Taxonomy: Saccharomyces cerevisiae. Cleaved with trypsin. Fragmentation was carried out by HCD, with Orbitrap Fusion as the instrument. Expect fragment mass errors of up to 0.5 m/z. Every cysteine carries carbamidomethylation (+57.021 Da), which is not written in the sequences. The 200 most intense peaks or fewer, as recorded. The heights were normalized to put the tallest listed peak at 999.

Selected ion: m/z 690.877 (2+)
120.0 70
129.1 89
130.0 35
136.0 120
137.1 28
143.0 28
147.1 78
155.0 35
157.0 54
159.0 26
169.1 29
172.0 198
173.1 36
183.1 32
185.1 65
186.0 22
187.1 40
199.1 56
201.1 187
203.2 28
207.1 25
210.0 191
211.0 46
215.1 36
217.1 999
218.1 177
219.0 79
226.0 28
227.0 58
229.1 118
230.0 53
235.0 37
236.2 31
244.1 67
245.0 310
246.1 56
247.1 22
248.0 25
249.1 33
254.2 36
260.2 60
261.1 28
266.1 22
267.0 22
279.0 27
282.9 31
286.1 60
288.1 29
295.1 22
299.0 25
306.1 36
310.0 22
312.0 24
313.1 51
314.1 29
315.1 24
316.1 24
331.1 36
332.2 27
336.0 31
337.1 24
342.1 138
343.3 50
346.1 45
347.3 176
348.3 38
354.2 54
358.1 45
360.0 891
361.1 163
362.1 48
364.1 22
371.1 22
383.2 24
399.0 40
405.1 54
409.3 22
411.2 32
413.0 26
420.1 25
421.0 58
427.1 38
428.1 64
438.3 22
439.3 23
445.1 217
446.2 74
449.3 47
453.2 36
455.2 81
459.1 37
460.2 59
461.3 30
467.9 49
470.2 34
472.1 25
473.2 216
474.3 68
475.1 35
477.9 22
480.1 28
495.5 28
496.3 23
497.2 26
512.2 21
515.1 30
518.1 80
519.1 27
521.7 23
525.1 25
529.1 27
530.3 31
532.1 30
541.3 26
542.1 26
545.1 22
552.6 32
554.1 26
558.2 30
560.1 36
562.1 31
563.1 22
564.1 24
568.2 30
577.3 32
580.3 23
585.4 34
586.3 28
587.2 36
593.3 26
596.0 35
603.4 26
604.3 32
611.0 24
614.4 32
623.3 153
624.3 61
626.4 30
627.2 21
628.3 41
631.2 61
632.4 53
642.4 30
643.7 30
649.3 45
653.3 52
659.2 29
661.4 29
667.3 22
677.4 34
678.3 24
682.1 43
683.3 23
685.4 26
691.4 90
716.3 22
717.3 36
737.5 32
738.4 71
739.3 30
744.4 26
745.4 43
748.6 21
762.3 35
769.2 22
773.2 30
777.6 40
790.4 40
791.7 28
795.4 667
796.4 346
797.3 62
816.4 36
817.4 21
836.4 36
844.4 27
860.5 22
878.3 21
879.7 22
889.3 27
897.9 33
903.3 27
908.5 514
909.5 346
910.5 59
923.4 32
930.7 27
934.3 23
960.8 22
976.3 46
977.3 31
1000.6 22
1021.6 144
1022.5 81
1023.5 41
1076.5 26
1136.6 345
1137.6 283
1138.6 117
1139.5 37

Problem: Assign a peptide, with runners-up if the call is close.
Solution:
  MLDILGDYLSIK 99%

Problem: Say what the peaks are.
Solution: y1-H2O = 129.1; imm Y = 136.0; y1 = 147.1; a2 = 217.1; b2 = 245.0; y2 = 260.2; b3-H2O = 342.1; y3 = 347.3; b3 = 360.0; b3+i = 361.1; a4 = 445.1; b4-H2O = 455.2; b4 = 473.2; b4+i = 474.3; b5-H2O = 568.2; y5 = 623.3; y5+i = 624.3; y6 = 738.4; y6+i = 739.3; y7 = 795.4; y7+i = 796.4; b8-H2O = 903.3; y8 = 908.5; y8+i = 909.5; y9 = 1021.6; y9+i = 1022.5; y10 = 1136.6; y10+i = 1137.6

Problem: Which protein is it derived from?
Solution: Chromo domain-containing protein 1 (CHD1, P32657), residues 723 to 734.

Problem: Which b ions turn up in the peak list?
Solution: b2, b3 and b4.

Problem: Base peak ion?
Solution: The identity of the m/z 217.1 peak is a2: the first 2 residues (ML), charge 1+, minus CO.

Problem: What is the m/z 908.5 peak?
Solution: The peak at m/z 908.5 is y8: the last 8 residues (LGDYLSIK), charge 1+.